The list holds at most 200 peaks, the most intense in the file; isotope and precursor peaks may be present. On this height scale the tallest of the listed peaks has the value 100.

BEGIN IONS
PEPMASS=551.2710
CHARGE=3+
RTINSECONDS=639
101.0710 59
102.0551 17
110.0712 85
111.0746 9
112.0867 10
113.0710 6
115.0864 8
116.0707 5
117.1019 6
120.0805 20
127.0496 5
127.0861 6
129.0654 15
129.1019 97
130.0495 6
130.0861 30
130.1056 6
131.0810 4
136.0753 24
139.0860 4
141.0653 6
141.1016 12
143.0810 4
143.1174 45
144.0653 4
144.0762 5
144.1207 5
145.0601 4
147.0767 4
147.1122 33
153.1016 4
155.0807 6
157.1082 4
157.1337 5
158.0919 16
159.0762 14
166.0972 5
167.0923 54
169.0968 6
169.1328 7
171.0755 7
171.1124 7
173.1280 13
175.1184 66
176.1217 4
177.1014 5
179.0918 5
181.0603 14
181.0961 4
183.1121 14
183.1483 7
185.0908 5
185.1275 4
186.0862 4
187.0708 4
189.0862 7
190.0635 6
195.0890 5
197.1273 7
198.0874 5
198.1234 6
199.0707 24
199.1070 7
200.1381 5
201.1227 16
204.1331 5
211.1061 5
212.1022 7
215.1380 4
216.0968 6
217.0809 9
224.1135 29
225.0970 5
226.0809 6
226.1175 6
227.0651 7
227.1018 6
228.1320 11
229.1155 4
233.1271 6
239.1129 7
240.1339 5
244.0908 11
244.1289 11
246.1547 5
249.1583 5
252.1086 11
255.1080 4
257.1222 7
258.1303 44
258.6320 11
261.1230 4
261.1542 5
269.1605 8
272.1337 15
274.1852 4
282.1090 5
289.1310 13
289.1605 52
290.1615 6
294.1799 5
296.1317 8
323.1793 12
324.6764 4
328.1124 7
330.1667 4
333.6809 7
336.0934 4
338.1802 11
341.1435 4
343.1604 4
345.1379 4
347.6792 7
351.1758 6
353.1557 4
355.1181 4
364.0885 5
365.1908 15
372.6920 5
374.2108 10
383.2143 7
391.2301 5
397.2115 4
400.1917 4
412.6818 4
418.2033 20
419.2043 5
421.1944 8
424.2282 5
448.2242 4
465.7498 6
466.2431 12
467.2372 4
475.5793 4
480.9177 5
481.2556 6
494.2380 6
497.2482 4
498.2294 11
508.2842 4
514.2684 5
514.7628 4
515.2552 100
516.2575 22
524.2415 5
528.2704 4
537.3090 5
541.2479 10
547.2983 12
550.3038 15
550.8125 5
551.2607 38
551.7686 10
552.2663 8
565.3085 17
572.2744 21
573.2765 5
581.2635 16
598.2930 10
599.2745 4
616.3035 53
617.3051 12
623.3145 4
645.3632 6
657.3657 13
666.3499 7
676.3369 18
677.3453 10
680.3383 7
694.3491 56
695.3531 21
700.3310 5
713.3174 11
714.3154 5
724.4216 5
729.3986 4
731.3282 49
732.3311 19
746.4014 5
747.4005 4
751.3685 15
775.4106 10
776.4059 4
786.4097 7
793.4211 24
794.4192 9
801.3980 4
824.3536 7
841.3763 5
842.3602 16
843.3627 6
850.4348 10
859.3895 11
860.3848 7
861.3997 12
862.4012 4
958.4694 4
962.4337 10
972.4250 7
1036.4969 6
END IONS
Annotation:
y1 +R	175.12
y2 +N	289.16
y3 +E	418.20
y4 +P	515.26
y4^2+	258.13
y5 +T	616.30
y6 +D	731.33
y7 +Q	859.39
b1 +[+57.0215]-I	171.11
b2 +G	228.13
b3 +H	365.19
b4 +T	466.24
b5 +V	565.31
b6 +E	694.35
b6^2+	347.68
b7 +V	793.42
b7^2+	397.21
b9 +QD	1036.50
y1-18	157.11
y1-17	158.09
y2-17	272.13
y3-18	400.19
y4-18	497.25
y4-17	498.23
y5-18	598.29
y5-17	599.27
y6-18	713.32
y7-18	841.38
y7-17	842.36
y7-18^2+	421.19
b4-18	448.22
b5-18	547.30
b6-18	676.34
b7-18	775.41
a1	143.12
a2	200.14
a5	537.31
int GH-28	167.09
int TV-28	173.13
int TP-18	181.10
int TV-18	183.11
int DT-28	189.09
int GH	195.09
int DT-18	199.07
int TP	199.11
int TV	201.12
int VE-18	211.11
int QD-28	216.10
int DT	217.08
int PE	227.10
int VE	229.12
int HT	239.11
int QD	244.09
int GHT	296.13
int TVE	330.17
int HTV	338.18
int PEN	341.14
int VQD	343.16
int QDT	345.14
immonium Q	101.07
immonium E	102.06
immonium H	110.07
immonium R-17	112.09
immonium H isotope	111.07
a1 isotope	144.12
y1 isotope	176.12
y4^2+ isotope	258.63
y2 isotope	290.16
y3 isotope	419.20
y4 isotope	516.26
y5 isotope	617.31
b6-18 isotope	677.35
b6 isotope	695.35
y6-18 isotope	714.32
y6 isotope	732.33
b7 isotope	794.42
y7-17 isotope	843.36
Top candidate: [+57.0215]-IGHTVEVQDTPENR, leaning, 75% / IGH[+57.0215]TVEVQDTPENR, doubtful, 15%
The site of the modification is ambiguous.

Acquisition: The peptides come from proteins digested with trypsin. The instrument was Q Exactive HF, and the fragmentation method was HCD.